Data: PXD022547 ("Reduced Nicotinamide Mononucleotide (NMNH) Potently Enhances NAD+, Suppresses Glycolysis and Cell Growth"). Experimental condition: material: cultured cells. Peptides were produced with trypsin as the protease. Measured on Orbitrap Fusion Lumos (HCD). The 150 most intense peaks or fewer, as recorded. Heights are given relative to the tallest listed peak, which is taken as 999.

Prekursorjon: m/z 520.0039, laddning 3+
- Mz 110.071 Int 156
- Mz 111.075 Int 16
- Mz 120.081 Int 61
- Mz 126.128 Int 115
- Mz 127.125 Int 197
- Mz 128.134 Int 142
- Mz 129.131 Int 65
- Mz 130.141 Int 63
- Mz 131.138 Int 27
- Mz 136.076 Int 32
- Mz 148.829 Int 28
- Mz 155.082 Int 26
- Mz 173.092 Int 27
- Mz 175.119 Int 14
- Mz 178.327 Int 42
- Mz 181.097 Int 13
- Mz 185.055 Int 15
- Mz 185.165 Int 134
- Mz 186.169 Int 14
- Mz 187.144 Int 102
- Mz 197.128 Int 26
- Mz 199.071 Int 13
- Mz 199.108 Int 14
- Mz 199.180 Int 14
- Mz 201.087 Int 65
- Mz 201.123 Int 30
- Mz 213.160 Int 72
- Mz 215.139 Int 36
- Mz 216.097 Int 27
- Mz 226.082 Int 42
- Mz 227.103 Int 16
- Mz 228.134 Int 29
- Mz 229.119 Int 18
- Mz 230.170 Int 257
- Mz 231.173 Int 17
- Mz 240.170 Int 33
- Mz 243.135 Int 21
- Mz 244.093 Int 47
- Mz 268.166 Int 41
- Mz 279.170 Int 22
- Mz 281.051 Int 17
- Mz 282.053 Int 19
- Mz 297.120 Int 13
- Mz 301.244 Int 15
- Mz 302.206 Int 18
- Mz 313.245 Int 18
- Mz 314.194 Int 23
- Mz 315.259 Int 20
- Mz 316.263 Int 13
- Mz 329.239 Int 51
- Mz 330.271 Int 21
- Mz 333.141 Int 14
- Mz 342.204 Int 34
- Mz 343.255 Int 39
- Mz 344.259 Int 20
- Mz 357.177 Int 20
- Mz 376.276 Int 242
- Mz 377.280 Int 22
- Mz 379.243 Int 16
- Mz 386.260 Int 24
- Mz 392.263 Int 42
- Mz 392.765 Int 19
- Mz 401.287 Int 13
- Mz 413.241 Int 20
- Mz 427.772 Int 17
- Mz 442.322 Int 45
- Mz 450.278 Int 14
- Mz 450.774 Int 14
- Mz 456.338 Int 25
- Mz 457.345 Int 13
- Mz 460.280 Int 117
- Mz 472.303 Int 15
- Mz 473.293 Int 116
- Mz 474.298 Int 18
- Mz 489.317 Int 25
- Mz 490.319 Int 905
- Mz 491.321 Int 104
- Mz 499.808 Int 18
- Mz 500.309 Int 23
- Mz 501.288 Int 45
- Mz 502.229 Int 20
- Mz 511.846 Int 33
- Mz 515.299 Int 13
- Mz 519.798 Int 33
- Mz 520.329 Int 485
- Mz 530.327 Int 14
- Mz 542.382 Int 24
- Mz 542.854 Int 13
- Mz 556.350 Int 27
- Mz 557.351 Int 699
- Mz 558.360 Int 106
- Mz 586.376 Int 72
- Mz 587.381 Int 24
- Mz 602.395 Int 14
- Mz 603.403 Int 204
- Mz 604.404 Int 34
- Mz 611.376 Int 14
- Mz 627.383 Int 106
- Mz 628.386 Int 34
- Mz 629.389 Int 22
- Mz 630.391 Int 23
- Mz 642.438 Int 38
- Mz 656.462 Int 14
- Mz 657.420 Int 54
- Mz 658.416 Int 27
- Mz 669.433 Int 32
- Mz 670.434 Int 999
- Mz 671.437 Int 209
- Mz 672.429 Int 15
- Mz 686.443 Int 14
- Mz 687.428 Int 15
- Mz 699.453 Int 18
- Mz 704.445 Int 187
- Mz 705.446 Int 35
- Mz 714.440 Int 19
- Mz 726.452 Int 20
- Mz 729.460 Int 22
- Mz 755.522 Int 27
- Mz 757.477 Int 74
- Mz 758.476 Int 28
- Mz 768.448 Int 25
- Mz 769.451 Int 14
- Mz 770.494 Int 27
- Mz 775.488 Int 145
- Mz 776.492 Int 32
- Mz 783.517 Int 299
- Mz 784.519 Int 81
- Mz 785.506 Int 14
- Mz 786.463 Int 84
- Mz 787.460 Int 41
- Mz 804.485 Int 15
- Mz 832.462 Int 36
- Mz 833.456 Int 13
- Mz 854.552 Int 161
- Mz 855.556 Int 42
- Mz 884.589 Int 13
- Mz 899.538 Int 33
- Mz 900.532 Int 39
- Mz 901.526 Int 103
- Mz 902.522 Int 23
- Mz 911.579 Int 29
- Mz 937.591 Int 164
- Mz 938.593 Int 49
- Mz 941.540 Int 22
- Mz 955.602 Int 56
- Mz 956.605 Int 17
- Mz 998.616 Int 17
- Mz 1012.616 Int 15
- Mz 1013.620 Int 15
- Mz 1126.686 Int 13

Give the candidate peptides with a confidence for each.
(tmt)-VLDIIATINK(tmt), 99%

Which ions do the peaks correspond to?
reporter 126.13, reporter 127.13, reporter 128.13, reporter 129.13, reporter 130.14, reporter 131.14, int(AT-18) 155.08, int(AT) 173.09, int(TI-28) 187.14, int(TI-18) 197.13, int(LD-28) 201.12, int(TI) 215.14, int(IN) 228.13, int(LD) 229.12, intact tag 230.17, intact tag+i 231.17, a1 301.24, y3^2 302.21, b1 329.24, int(LDI) 342.20, y1 376.28, y1+i 377.28, y5-18^2 379.24, int(DIIA) 413.24, b2 442.32, y2-17 473.29, y2-17+i 474.30, y2 490.32, y2+i 491.32, b3 557.35, y3-17 586.38, y3-17+i 587.38, y3 603.40, y3+i 604.40, a4 642.44, b4 670.43, b4+i 671.44, y4-18 686.44, y4-17 687.43, y4 704.45, y4+i 705.45, a5 755.52, y5-18 757.48, y5-18+i 758.48, y5 775.49, y5+i 776.49, b5 783.52, b5+i 784.52, b6 854.55, b6+i 855.56, b7-18 937.59, b7-18+i 938.59, b7 955.60, b7+i 956.61
Further peaks fit a co-eluting peptide: (tmt)-MVPFQVPEILR/3 at m/z 519.97, with y1 175.12, y3 401.29, b2 460.28, y4 530.33, y5 627.38, y6 726.45, b5 832.46